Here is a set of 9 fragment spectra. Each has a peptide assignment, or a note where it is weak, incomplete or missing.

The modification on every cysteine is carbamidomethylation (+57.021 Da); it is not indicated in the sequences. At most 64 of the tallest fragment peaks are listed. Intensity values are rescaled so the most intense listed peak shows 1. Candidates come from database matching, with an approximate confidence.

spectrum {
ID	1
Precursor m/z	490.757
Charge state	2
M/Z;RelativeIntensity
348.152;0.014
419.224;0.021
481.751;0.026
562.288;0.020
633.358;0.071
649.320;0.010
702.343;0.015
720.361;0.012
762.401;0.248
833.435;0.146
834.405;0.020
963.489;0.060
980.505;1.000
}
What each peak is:
419.224,y4
633.358,y5
762.401,y6
833.435,y7
348.152,b3
562.288,b4
649.320,b5
720.361,b6
834.405,b7
702.343,b6-H2O
481.751,precursor-H2O++
980.505,precursor
ID: FAEK[+86.0368]SANK, 90%
Modified residues: hydroxyisobutyrylation on K4
Chemical formula: C43H69N11O15
Theoretical neutral mass: 979.4975 Da
Specificity: one end was not made by the enzyme

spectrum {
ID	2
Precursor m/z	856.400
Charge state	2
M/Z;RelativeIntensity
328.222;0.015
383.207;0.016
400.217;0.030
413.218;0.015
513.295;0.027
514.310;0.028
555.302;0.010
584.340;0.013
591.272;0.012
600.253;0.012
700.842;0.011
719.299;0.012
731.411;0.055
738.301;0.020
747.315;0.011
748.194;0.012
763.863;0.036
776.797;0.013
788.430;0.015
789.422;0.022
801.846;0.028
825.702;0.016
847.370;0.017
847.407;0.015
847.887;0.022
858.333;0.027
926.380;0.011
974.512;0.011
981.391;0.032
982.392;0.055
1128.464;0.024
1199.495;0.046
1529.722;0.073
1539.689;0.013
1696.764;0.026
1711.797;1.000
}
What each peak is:
591.272,y5
738.301,y6
981.391,y9
1128.464,y10
1199.495,y11
600.253,y11++
763.863,y13++
400.217,b3
513.295,b4
584.340,b5
731.411,b6
788.430,b7
847.407,precursor-H2O++
847.887,precursor-NH3++
1711.797,precursor
ID: GQK[+86.0368]IAFGGEM[+15.9949]DEATR, 90%
Modified residues: hydroxyisobutyrylation on K3 and oxidation on M10
Chemical formula: C71H114N20O27S
Theoretical neutral mass: 1710.7883 Da

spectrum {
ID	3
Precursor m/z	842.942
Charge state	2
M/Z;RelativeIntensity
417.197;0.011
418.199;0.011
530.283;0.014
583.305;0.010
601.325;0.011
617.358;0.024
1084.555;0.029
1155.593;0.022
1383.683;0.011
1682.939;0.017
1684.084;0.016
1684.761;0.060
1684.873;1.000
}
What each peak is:
617.358,y6
1084.555,y10
1155.593,y11
1383.683,y13
417.197,b3
530.283,b4
601.325,b5
583.305,b5-H2O
1684.873,precursor
ID: TK[+72.0211]DLAGCIHGLSNVK, 40%

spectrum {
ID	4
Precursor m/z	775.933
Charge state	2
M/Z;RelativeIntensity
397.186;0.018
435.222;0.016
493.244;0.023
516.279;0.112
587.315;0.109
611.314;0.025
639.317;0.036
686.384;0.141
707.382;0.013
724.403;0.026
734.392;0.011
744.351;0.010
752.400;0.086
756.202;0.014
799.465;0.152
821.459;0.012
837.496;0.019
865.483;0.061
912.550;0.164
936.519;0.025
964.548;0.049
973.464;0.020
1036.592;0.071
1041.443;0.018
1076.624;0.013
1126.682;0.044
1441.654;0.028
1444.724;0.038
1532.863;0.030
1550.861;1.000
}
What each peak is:
516.279,y6
587.315,y7
686.384,y8
799.465,y9
912.550,y10
1126.682,y11
639.317,b5
752.400,b6
865.483,b7
964.548,b8
734.392,b6-H2O
724.403,a6
1550.861,precursor
435.222,internal GYK[+86.0368]
ID: FGGYK[+86.0368]LLVAPASGGK, 40%

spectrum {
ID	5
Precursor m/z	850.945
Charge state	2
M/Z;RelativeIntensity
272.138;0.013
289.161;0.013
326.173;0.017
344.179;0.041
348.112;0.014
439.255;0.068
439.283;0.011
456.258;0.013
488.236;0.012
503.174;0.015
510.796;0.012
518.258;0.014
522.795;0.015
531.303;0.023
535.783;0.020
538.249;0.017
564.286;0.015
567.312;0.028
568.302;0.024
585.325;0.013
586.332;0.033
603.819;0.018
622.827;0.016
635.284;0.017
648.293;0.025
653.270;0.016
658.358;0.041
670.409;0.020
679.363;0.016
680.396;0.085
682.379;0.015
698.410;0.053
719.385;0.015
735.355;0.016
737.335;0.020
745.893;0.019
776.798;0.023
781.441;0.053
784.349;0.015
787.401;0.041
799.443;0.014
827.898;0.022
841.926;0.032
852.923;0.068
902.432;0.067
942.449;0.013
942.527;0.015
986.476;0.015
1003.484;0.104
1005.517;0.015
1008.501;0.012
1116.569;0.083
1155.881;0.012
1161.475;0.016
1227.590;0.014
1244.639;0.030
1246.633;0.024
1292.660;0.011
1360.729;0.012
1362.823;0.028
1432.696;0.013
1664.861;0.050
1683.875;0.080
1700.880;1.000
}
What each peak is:
289.161,y2
658.358,y5
787.401,y6
902.432,y7
1003.484,y8
1116.569,y9
1244.639,y10
622.827,y10++
679.363,y11++
344.179,b2
585.325,b4
698.410,b5
799.443,b6
272.138,y2-NH3
1227.590,y10-NH3
326.173,b2-H2O
439.255,b3-H2O
567.312,b4-H2O
568.302,b4-NH3
680.396,b5-H2O
781.441,b6-H2O
670.409,a5
841.926,precursor-H2O++
1700.880,precursor
ID: EK[+86.0368]LQLTDEQLQNR, 90%
Modified residues: hydroxyisobutyrylation on K2
Chemical formula: C71H121N21O27
Theoretical neutral mass: 1699.8741 Da

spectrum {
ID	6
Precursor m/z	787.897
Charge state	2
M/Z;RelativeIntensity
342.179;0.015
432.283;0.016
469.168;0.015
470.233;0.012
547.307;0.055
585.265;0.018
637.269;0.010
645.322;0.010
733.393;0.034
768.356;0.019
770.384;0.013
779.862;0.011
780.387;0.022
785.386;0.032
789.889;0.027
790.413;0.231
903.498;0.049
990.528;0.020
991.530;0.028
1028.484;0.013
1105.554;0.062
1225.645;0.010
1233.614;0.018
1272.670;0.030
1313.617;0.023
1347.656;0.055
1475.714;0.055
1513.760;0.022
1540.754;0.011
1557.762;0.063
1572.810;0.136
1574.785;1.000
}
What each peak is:
432.283,y3
547.307,y4
733.393,y5
790.413,y6
903.498,y7
990.528,y8
1105.554,y9
1233.614,y10
1347.656,y11
1475.714,y12
342.179,b3
470.233,b4
585.265,b5
785.386,b7
1028.484,b9
768.356,b7-NH3
1574.785,precursor
ID: VQNQDSLGWDAK[+86.0368]K, 90%
Modified residues: hydroxyisobutyrylation on K12
Chemical formula: C68H107N19O24
Theoretical neutral mass: 1573.7736 Da

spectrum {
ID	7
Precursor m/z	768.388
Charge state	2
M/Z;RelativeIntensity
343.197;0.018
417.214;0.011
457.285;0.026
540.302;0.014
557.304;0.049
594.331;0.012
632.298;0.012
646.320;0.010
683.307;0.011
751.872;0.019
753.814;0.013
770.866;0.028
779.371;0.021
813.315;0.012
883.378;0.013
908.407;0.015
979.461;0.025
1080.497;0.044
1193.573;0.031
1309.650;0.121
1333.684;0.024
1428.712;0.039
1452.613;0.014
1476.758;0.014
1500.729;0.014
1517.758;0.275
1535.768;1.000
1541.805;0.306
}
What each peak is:
632.298,y5
779.371,y6
908.407,y7
1080.497,y9
1193.573,y10
343.197,b2
540.302,b4-NH3
1535.768,precursor
ID: QK[+86.0368]LTAEFEEAQR, 35%

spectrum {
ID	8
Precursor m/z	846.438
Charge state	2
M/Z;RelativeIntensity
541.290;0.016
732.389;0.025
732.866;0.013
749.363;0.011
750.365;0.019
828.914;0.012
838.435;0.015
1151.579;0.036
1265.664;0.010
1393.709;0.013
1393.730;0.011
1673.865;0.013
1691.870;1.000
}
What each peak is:
749.363,y6
1151.579,y9
732.389,y12++
541.290,b5
1691.870,precursor
ID: DIAQLSK[+86.0368]TSEEEKK, 35%

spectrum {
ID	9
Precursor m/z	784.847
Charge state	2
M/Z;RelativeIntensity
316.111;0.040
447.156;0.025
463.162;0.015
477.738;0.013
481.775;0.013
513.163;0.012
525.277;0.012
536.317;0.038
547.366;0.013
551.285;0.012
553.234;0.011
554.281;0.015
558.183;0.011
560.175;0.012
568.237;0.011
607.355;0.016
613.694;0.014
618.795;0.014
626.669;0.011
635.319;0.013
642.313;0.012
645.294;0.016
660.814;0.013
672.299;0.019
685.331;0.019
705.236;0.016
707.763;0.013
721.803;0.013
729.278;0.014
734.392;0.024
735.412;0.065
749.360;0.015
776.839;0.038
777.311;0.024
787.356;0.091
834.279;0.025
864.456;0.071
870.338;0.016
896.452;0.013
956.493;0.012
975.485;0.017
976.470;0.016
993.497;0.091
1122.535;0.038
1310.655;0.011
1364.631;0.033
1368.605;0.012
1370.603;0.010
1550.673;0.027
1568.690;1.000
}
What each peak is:
536.317,y3
607.355,y4
735.412,y5
864.456,y6
993.497,y7
1122.535,y8
1368.605,y10
316.111,b3
447.156,b4
705.236,b6
834.279,b7
975.485,y7-H2O
976.470,y7-NH3
558.183,b5-H2O
1568.690,precursor
ID: AEDMEEEQAFK[+86.0368]R, 90%
Modified residues: hydroxyisobutyrylation on K11
Chemical formula: C65H101N17O26S
Theoretical neutral mass: 1567.6824 Da
Specificity: one end was not made by the enzyme

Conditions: Sampled organism(s): Mus musculus. The digestion used trypsin. Analysis was carried out on timsTOF Pro. Charge deconvolution was applied to those fragments whose charge was readable.